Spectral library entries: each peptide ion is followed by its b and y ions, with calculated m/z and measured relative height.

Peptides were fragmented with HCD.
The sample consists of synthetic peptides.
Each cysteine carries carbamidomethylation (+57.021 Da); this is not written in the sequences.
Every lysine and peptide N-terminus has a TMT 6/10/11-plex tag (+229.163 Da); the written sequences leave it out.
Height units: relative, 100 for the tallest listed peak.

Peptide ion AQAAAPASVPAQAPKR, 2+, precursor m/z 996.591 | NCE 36
m/z 175.119 (13.0) y1
m/z 301.207 (37.0) b1
m/z 429.266 (51.0) b2
m/z 500.303 (50.0) b3
m/z 548.345 (1.0) y8++
m/z 571.340 (100.0) b4
m/z 629.430 (16.0) y3
m/z 642.377 (98.0) b5
m/z 675.906 (11.0) y11++
m/z 700.467 (7.0) y4
m/z 711.425 (3.0) y12++
m/z 739.430 (2.0) b6
m/z 746.943 (2.0) y13++
m/z 782.462 (3.0) y14++
m/z 810.467 (10.0) b7
m/z 828.525 (3.0) y5
m/z 846.491 (3.0) y15++
m/z 897.499 (17.0) b8
m/z 899.562 (2.0) y6
m/z 909.536 (4.0) b15++
m/z 1095.684 (6.0) y8
m/z 1182.716 (7.0) y9
m/z 1253.753 (3.0) y10
m/z 1350.806 (50.0) y11
m/z 1421.843 (13.0) y12
m/z 1492.880 (7.0) y13
m/z 1563.917 (5.0) y14

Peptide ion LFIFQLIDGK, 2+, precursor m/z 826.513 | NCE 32
m/z 343.254 (24.0) b1
m/z 376.276 (6.0) y1
m/z 433.297 (100.0) y2
m/z 490.323 (26.0) b2
m/z 548.324 (48.0) y3
m/z 603.407 (28.0) b3
m/z 661.408 (19.0) y4
m/z 750.475 (15.0) b4
m/z 774.492 (12.0) y5
m/z 878.534 (21.0) b5
m/z 902.551 (9.0) y6
m/z 991.618 (21.0) b6
m/z 1049.619 (17.0) y7
m/z 1104.702 (17.0) b7
m/z 1162.703 (7.0) y8
m/z 1219.729 (30.0) b8
m/z 1276.750 (1.0) b9
m/z 1309.772 (9.0) y9

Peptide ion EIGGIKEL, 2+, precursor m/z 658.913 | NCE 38
m/z 359.213 (100.0) b1
m/z 472.297 (45.0) b2
m/z 528.845 (24.0) b6++
m/z 586.340 (23.0) b4
m/z 593.366 (57.0) b7++
m/z 618.402 (34.0) y3
m/z 699.424 (25.0) b5
m/z 731.486 (6.0) y4
m/z 788.508 (12.0) y5
m/z 845.529 (49.0) y6
m/z 958.613 (36.0) y7

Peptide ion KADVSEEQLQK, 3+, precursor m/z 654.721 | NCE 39
m/z 294.218 (4.0) b1++
m/z 376.276 (50.0) y1
m/z 387.250 (100.0) b3++
m/z 436.784 (11.0) b4++
m/z 480.300 (15.0) b5++
m/z 504.334 (42.0) y2
m/z 544.821 (36.0) b6++
m/z 587.428 (6.0) b1
m/z 609.343 (47.0) b7++
m/z 617.418 (31.0) y3
m/z 673.372 (47.0) b8++
m/z 729.914 (10.0) b9++
m/z 745.477 (11.0) y4
m/z 773.492 (13.0) b3
m/z 872.561 (4.0) b4
m/z 874.520 (7.0) y5
m/z 959.593 (3.0) b5
m/z 1088.635 (4.0) b6
m/z 1090.594 (5.0) y7
m/z 1189.663 (9.0) y8
m/z 1217.678 (7.0) b7

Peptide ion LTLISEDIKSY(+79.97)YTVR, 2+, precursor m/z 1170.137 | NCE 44
m/z 175.119 (36.0) y1
m/z 274.187 (9.0) y2
m/z 343.254 (80.0) b1
m/z 375.235 (7.0) y3
m/z 444.302 (100.0) b2
m/z 538.298 (8.0) y4
m/z 557.386 (71.0) b3
m/z 669.855 (4.0) y8++
m/z 670.470 (27.0) b4
m/z 736.460 (4.0) b9++
m/z 757.502 (8.0) b5
m/z 781.328 (3.0) y5
m/z 868.360 (8.0) y6
m/z 886.545 (7.0) b6
m/z 1001.572 (22.0) b7
m/z 1114.656 (4.0) b8
m/z 1338.702 (5.0) y8

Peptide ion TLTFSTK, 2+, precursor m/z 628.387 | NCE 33
m/z 331.218 (100.0) b1
m/z 376.276 (46.0) y1
m/z 444.302 (76.0) b2
m/z 477.323 (31.0) y2
m/z 545.350 (67.0) b3
m/z 564.355 (65.0) y3
m/z 692.418 (36.0) b4
m/z 711.424 (64.0) y4
m/z 779.450 (22.0) b5
m/z 812.472 (85.0) y5
m/z 880.498 (12.0) b6
m/z 925.556 (53.0) y6

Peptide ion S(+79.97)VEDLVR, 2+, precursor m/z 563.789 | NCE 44
m/z 175.119 (100.0) y1
m/z 274.187 (9.0) y2
m/z 387.271 (78.0) y3
m/z 397.169 (8.0) b1
m/z 502.298 (19.0) y4
m/z 625.280 (4.0) b3
m/z 631.341 (10.0) y5
m/z 730.409 (8.0) y6
m/z 740.307 (15.0) b4

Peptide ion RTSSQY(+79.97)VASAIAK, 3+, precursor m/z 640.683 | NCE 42
m/z 287.679 (4.0) b3++
m/z 331.195 (8.0) b4++
m/z 376.276 (59.0) y1
m/z 386.271 (6.0) b1
m/z 395.224 (92.0) b5++
m/z 447.313 (100.0) y2
m/z 487.319 (3.0) b2
m/z 516.739 (95.0) b6++
m/z 560.397 (39.0) y3
m/z 566.273 (30.0) b7++
m/z 574.351 (4.0) b3
m/z 601.792 (26.0) b8++
m/z 631.434 (20.0) y4
m/z 645.308 (6.0) b9++
m/z 661.383 (6.0) b4
m/z 718.466 (30.0) y5
m/z 789.503 (26.0) y6
m/z 888.572 (3.0) y7
m/z 1032.471 (7.0) b6

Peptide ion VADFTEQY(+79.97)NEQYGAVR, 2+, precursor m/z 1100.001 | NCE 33
m/z 175.119 (36.0) y1
m/z 274.187 (7.0) y2
m/z 329.239 (52.0) b1
m/z 345.224 (5.0) y3
m/z 400.276 (27.0) b2
m/z 402.246 (16.0) y4
m/z 515.303 (100.0) b3
m/z 565.309 (11.0) y5
m/z 662.371 (16.0) b4
m/z 693.368 (17.0) y6
m/z 763.419 (12.0) b5
m/z 822.410 (4.0) y7
m/z 892.461 (15.0) b6
m/z 936.453 (6.0) y8
m/z 1020.520 (9.0) b7
m/z 1179.483 (3.0) y9
m/z 1263.550 (3.0) b8
m/z 1307.542 (3.0) y10
m/z 1377.593 (3.0) b9
m/z 1436.584 (1.0) y11
m/z 1506.635 (4.0) b10
m/z 1537.632 (5.0) y12
m/z 1634.694 (2.0) b11
m/z 1684.700 (11.0) y13
m/z 1797.757 (1.0) b12
m/z 1799.727 (3.0) y14
m/z 1854.778 (1.0) b13
m/z 1870.764 (4.0) y15
m/z 1925.816 (1.0) b14

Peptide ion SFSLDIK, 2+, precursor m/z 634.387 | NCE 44
m/z 317.202 (46.0) b1
m/z 376.276 (81.0) y1
m/z 489.360 (97.0) y2
m/z 551.303 (43.0) b3
m/z 604.387 (20.0) y3
m/z 664.387 (17.0) b4
m/z 717.471 (11.0) y4
m/z 779.414 (100.0) b5
m/z 892.498 (7.0) b6
m/z 951.571 (4.0) y6

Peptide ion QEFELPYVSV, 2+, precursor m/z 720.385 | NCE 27
m/z 118.086 (2.0) y1
m/z 205.118 (26.0) y2
m/z 304.187 (7.0) y3
m/z 358.229 (1.0) b1
m/z 487.271 (31.0) b2
m/z 564.303 (14.0) y5
m/z 634.340 (3.0) b3
m/z 677.387 (1.0) y6
m/z 763.382 (27.0) b4
m/z 876.466 (100.0) b5
m/z 973.519 (2.0) b6
m/z 1136.583 (29.0) b7
m/z 1235.651 (11.0) b8

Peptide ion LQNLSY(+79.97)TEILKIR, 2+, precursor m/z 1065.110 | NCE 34
m/z 175.119 (70.0) y1
m/z 288.203 (40.0) y2
m/z 343.254 (100.0) b1
m/z 471.313 (81.0) b2
m/z 585.356 (62.0) b3
m/z 645.461 (42.0) y3
m/z 698.440 (62.0) b4
m/z 758.545 (31.0) y4
m/z 772.936 (2.0) y10++
m/z 785.472 (23.0) b5
m/z 829.958 (7.0) y11++
m/z 871.629 (29.0) y5
m/z 921.513 (15.0) b11++
m/z 978.055 (34.0) b12++
m/z 1000.672 (9.0) y6
m/z 1028.502 (7.0) b6
m/z 1101.719 (16.0) y7
m/z 1129.549 (4.0) b7
m/z 1258.592 (13.0) b8
m/z 1344.749 (7.0) y8
m/z 1371.676 (8.0) b9
m/z 1431.781 (14.0) y9
m/z 1484.760 (6.0) b10
m/z 1544.865 (6.0) y10
m/z 1658.908 (7.0) y11